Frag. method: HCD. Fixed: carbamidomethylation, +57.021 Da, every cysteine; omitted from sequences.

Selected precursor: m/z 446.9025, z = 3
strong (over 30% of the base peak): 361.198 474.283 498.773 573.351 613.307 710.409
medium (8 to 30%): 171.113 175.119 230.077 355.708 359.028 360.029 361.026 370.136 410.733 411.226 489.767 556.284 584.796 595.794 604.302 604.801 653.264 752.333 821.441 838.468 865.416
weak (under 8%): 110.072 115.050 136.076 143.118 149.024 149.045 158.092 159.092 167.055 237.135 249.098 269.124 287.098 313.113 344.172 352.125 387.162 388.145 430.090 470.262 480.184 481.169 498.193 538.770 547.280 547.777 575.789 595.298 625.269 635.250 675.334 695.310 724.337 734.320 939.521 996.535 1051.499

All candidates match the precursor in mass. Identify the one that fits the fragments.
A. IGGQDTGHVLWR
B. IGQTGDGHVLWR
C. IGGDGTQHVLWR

IGGDGTQHVLWR (C).

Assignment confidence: 99%
Peak annotations:
- 613.307: y11++
- 710.409: y5
- 474.283: y3
- 573.351: y4
- 498.773: y8++
- 361.198: y2
- 175.119: y1
- 838.468: y6
- 584.796: y10++
- 604.302: y11-H2O++
- 604.801: y11-H2O++ isotope
- 171.113: b2
- 355.708: y5++
- 411.226: y6-NH3++
- 489.767: y8-H2O++
- 821.441: y6-NH3
- 556.284: y9++
- 865.416: b9
- 230.077: int(GGD)
- 110.072: immonium H
- 143.118: a2
- 344.172: y2-NH3
- 939.521: y7
- 996.535: y8
- 575.789: y10-H2O++
- 158.092: y1-NH3
- 287.098: int(GGDG)
- 470.262: y7++
- 547.777: y9-NH3++
- 237.135: int(HV)
- 115.050: int(GG)
- 547.280: y9-H2O++
- 159.092: immonium W